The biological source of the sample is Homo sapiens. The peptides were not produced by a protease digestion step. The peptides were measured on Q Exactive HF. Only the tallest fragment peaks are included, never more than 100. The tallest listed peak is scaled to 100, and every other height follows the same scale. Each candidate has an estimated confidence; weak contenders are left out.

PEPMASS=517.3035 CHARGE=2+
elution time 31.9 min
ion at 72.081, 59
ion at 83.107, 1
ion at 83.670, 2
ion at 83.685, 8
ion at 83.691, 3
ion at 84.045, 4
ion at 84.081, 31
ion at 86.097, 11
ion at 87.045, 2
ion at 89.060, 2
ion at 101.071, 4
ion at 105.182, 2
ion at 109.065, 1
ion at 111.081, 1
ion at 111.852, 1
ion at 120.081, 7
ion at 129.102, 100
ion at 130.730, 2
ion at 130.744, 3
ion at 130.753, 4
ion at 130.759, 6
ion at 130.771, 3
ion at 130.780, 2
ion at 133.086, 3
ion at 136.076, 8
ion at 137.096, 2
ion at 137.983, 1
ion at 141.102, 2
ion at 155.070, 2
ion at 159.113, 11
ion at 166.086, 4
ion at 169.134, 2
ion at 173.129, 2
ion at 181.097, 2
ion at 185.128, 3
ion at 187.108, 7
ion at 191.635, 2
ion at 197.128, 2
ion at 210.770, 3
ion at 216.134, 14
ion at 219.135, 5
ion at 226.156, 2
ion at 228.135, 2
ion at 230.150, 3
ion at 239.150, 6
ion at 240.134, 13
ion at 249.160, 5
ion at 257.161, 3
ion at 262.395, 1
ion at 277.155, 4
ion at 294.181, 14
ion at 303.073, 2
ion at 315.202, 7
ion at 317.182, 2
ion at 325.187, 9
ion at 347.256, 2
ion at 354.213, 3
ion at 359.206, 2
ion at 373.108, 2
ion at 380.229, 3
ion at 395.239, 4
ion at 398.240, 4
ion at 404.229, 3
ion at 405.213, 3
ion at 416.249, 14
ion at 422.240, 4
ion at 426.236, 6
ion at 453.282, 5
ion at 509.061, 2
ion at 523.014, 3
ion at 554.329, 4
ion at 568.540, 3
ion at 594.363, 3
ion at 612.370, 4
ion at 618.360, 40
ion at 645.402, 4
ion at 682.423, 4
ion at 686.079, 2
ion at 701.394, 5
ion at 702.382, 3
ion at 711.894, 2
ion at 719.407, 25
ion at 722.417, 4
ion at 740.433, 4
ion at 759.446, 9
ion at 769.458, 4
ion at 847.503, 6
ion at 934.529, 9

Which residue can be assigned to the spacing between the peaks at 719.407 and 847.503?
The spacing comes out at 128.096. That corresponds to lysine (K), residue mass 128.095.

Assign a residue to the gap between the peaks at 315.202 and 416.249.
The two peaks differ by 101.047; this matches threonine (T), residue mass 101.048.

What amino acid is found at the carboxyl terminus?
It is phenylalanine (F).

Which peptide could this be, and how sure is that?
1. VSKTPVQKF [0.99]

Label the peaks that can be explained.
72.081 V immonium, 84.045 Q-NH3 immonium, 84.081 K-NH3 immonium, 101.071 Q immonium, 120.081 F immonium, 159.113 a2, 166.086 y1, 169.134 internal-PV-CO, 187.108 b2, 197.128 internal-PV, 216.134 internal-SK, 228.135 internal-VQ, 230.150 internal-KT, 257.161 internal-QK, 277.155 y2-NH3, 294.181 y2, 315.202 b3, 317.182 internal-SKT, 325.187 internal-PVQ, 398.240 b4-H2O, 404.229 y3-H2O, 405.213 y3-NH3, 416.249 b4, 422.240 y3, 426.236 internal-TPVQ, 453.282 internal-PVQK, 594.363 b6-H2O, 612.370 b6, 618.360 y5, 701.394 y6-H2O, 702.382 y6-NH3, 719.407 y6, 722.417 b7-H2O, 740.433 b7, 847.503 y7, 934.529 y8

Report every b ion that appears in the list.
b2, b3, b4, b6 and b7.